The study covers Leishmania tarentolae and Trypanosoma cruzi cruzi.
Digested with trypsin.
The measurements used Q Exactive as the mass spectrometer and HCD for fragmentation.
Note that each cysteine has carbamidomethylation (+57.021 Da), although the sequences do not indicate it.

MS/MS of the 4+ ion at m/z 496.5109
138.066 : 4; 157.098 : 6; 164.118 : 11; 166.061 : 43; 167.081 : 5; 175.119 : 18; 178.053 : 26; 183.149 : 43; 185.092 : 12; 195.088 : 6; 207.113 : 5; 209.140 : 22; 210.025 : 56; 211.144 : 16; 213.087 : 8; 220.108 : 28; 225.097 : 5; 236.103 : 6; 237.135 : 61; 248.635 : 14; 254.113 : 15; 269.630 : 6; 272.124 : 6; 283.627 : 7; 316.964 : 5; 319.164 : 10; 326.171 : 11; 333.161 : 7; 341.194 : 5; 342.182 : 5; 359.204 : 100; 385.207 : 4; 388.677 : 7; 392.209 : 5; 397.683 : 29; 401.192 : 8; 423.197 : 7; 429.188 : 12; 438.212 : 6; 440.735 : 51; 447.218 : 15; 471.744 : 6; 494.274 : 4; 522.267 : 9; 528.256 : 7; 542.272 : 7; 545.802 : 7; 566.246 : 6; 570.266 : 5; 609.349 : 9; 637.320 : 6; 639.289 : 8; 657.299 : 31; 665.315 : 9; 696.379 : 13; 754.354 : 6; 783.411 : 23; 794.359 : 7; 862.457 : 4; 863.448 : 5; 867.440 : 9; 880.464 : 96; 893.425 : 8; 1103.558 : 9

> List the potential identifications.
VHSFGHLDPLPSSLHPSR [very high, 99%]

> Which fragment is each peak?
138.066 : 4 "?"; 157.098 : 6 "internal PS-CO"; 164.118 : 11 "?"; 166.061 : 43 "?"; 167.081 : 5 "internal PS-H2O"; 175.119 : 18 "y1"; 178.053 : 26 "?"; 183.149 : 43 "internal PL-CO"; 185.092 : 12 "internal PS"; 195.088 : 6 "internal GH"; 207.113 : 5 "?"; 209.140 : 22 "a2"; 210.025 : 56 "?"; 211.144 : 16 "internal PL"; 213.087 : 8 "internal DP"; 220.108 : 28 "?"; 225.097 : 5 "internal HS"; 236.103 : 6 "?"; 237.135 : 61 "b2"; 248.635 : 14 "y4 2+"; 254.113 : 15 "internal PSS-H2O"; 269.630 : 6 "?"; 272.124 : 6 "internal PSS"; 283.627 : 7 "?"; 316.964 : 5 "?"; 319.164 : 10 "?"; 326.171 : 11 "internal LDP"; 333.161 : 7 "b6 2+"; 341.194 : 5 "y3-H2O"; 342.182 : 5 "?"; 359.204 : 100 "y3"; 385.207 : 4 "internal LPSS"; 388.677 : 7 "?"; 392.209 : 5 "y7 2+"; 397.683 : 29 "?"; 401.192 : 8 "?"; 423.197 : 7 "internal GHLD"; 429.188 : 12 "internal HSFG"; 438.212 : 6 "b8-H2O 2+"; 440.735 : 51 "y8 2+"; 447.218 : 15 "b8 2+"; 471.744 : 6 "y17 4+"; 494.274 : 4 "?"; 522.267 : 9 "internal PSSLH"; 528.256 : 7 "b5"; 542.272 : 7 "?"; 545.802 : 7 "y10 2+"; 566.246 : 6 "?"; 570.266 : 5 "?"; 609.349 : 9 "y5"; 637.320 : 6 "a6"; 639.289 : 8 "?"; 657.299 : 31 "?"; 665.315 : 9 "b6"; 696.379 : 13 "y6"; 754.354 : 6 "?"; 783.411 : 23 "y7"; 794.359 : 7 "?"; 862.457 : 4 "y8-H2O"; 863.448 : 5 "?"; 867.440 : 9 "?"; 880.464 : 96 "y8"; 893.425 : 8 "b8"; 1103.558 : 9 "b10"